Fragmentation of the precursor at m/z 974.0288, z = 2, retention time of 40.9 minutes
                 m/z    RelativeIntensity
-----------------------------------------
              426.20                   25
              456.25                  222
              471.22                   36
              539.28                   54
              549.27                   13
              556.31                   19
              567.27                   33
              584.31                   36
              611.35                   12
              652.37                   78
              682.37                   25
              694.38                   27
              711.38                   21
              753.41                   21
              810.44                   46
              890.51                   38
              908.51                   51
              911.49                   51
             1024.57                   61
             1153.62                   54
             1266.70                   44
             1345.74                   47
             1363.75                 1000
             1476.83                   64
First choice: GLANDLPLELTGTPVPPS(+27.99)K
P(correct): 0.85
Modified residues: formylation on S18
Matched intensity: 85%
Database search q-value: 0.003
Observed mass: 1946.043 Da
Fragment assignments: y13 at 1363.75; y4 at 456.25; y6 at 652.37; y14 at 1476.83; y10 at 1024.57; y11 at 1153.62; y9 at 911.49; y13-H2O at 1345.74; y8 at 810.44; y12 at 1266.70; b5 at 471.22; b6-NH3 at 567.27; y7 at 753.41; internal PLELTG at 611.35

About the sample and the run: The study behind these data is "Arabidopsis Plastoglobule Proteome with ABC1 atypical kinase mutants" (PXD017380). The sample analysed here came from Arabidopsis thaliana. Sample conditions: strain: Col-0; time: 2.5 weeks growth; medium: soil, 16 hour photoperiod. The proteins were cleaved with trypsin. Measured on Q Exactive.